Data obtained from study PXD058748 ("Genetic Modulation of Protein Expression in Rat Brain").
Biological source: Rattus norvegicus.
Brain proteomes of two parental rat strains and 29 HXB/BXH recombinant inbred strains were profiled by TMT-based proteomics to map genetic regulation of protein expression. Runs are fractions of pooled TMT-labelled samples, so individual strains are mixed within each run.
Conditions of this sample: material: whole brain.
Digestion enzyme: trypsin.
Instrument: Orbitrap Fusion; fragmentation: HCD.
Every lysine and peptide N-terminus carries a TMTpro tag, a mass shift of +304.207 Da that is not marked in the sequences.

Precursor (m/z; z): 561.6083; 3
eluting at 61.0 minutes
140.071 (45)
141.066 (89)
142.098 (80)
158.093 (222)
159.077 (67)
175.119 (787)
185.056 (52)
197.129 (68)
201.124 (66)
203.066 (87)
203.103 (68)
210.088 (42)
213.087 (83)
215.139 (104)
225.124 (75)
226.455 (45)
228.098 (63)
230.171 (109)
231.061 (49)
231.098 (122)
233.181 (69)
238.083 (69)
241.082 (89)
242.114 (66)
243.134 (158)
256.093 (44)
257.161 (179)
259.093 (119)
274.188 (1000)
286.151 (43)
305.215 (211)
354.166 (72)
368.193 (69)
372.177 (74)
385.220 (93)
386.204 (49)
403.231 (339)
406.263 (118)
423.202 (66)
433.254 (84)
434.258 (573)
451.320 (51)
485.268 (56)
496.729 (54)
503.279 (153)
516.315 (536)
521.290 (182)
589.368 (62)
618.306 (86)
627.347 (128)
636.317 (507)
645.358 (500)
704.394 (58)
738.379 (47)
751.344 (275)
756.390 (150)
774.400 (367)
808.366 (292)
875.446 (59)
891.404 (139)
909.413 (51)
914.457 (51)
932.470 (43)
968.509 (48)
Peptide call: ESDDGTEELEVR
Match confidence: high
Alternatives: n/a
Calculated monoisotopic mass: 1681.7967 Da | Share of listed intensity explained: 86% | Bond coverage: 11 of 11 | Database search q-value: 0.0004 | From protein: Gephyrin (Gphn, Q03555)
Peak assignments: [(141.066, "int GT-H2O"), (158.093, "y1-NH3"), (159.077, "int GT"), (175.119, "y1"), (185.056, "int SD-H2O"), (203.066, "int SD"), (203.103, "int TE-CO"), (213.087, "int TE-H2O"), (215.139, "int EL-CO"), (225.124, "int EL-H2O"), (231.061, "int DD"), (231.098, "int TE"), (241.082, "int EE-H2O"), (243.134, "int EL"), (257.161, "y2-NH3"), (259.093, "int EE"), (274.188, "y2"), (305.215, "tag ion"), (354.166, "int EEL-H2O"), (372.177, "int EEL"), (385.220, "y3-H2O"), (386.204, "y3-NH3"), (403.231, "y3"), (406.263, "a1"), (434.258, "b1"), (503.279, "b2-H2O"), (516.315, "y4"), (521.290, "b2"), (618.306, "b3-H2O"), (627.347, "y5-H2O"), (636.317, "b3"), (645.358, "y5"), (751.344, "b4"), (756.390, "y6-H2O"), (774.400, "y6"), (808.366, "b5"), (875.446, "y7"), (891.404, "b6-H2O"), (909.413, "b6"), (914.457, "y8-H2O"), (932.470, "y8")]